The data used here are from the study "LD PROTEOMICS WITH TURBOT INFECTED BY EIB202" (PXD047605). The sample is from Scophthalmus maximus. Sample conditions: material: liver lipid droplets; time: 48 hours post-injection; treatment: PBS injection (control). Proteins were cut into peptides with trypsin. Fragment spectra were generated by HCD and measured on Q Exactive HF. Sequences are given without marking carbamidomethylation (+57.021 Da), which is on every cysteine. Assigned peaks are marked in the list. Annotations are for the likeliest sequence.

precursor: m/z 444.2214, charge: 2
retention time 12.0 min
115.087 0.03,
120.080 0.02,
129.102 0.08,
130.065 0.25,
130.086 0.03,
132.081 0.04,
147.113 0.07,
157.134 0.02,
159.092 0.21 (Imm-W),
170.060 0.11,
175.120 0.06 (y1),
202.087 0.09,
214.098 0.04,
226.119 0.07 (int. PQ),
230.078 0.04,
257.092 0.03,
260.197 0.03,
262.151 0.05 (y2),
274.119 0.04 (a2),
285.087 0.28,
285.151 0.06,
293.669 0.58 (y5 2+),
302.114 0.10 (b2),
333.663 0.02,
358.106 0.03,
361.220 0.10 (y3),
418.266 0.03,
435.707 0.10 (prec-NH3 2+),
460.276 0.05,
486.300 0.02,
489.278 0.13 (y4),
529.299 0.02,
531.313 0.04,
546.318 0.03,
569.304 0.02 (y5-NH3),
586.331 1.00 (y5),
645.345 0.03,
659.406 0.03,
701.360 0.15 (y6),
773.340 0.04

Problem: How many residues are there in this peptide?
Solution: Residue count: 7.

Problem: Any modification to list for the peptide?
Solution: The answer is no.

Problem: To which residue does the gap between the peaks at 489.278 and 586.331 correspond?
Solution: The gap is 97.053, which matches proline (P), residue mass 97.053.

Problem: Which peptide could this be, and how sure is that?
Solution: WDPQVSR
Match confidence: firm, 99%
Other candidates: nothing close

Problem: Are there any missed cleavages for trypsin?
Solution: Missed sites: 0.

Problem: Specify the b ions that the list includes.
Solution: b2.